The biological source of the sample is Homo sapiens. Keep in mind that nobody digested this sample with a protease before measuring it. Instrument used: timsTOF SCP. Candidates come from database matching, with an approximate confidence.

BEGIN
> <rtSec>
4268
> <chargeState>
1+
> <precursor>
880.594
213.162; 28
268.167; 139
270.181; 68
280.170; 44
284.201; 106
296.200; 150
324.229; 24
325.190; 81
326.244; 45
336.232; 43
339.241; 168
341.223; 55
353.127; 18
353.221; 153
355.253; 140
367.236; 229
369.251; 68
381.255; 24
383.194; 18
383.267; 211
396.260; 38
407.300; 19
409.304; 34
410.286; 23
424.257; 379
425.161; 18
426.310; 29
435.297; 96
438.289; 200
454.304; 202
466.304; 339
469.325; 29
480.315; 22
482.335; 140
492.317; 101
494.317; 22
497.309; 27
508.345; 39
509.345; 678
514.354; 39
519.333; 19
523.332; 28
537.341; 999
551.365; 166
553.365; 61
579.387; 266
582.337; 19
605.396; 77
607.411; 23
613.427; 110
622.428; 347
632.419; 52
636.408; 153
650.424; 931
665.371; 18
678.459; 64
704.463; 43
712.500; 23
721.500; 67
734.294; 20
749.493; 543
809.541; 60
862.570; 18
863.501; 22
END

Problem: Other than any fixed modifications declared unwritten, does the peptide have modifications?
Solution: No, none.

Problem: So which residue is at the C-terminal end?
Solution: L/I (leucine or isoleucine).

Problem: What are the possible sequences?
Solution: APVVGILVL
Estimated probability: 0.95

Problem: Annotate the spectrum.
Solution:
y2-18 213.162
b3 268.167
int VGI 270.181
int GIL 284.201
int PVV 296.200
y3-18 326.244
a4 339.241
int PVVG 353.221
b4 367.236
int VVGI 369.251
int VGIL 383.267
a5 396.260
b5 424.257
int PVVGI 466.304
a6 509.345
y5 514.354
b6-18 519.333
b6 537.341
int PVVGIL 579.387
y6 613.427
a7 622.428
b7-18 632.419
b7 650.424
y7 712.500
a8 721.500
b8 749.493
y8 809.541
p-18 862.570

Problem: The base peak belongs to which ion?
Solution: m/z 537.341 is labelled b6, which refers to the first 6 residues (APVVGI), charge 1+.

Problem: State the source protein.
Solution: LLGL scribble cell polarity complex component 2 (LLGL2, Q6P1M3), residues 774 to 782.

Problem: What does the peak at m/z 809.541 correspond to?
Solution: The peak at m/z 809.541 is y8: the last 8 residues (PVVGILVL), charge 1+.